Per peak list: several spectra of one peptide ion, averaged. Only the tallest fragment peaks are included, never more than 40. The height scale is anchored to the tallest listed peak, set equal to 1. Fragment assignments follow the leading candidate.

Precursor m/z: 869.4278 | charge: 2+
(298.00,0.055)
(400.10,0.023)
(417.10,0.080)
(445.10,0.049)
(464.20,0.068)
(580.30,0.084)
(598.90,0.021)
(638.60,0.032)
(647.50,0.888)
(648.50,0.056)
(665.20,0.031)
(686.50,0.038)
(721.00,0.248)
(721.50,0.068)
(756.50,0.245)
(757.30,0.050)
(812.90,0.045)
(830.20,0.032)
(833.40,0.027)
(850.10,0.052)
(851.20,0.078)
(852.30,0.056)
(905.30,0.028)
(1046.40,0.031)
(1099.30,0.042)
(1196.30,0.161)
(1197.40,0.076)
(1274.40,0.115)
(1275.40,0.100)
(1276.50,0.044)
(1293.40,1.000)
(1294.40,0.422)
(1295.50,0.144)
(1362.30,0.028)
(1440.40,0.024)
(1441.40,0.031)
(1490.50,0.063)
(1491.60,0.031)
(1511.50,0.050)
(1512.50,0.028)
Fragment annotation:
ion	m/z
b3	298.00
a4	417.10
b4	445.10
y4	464.20
b10 2+	580.30
y11 2+	647.50
y12 2+	721.00
y13 2+	756.50
y14 2+	812.90
b8	833.40
y7	905.30
y9	1099.30
y10	1196.30
y10 iso1	1197.40
b11	1274.40
y11	1293.40
y11 iso1	1294.40
y12	1440.40
b13	1490.50
b13 iso1	1491.60
y13	1511.50
y13 iso1	1512.50
First choice: IIAFPPGHYYDSETK - 0.99
Modified residues: none; Monoisotopic mass: 1736.8410 Da; Bonds covered: 10 of 14; Protein: Probable asparagine synthetase [glutamine-hydrolyzing] (asn1, P78753); Protein positions: 174-188; Order taken from the database: G7-H8, S12-E13, T14-K15

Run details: The sample was prepared from Schizosaccharomyces pombe. The fragments were produced by CID. Fragment masses are of low resolution, good to about 0.5 m/z.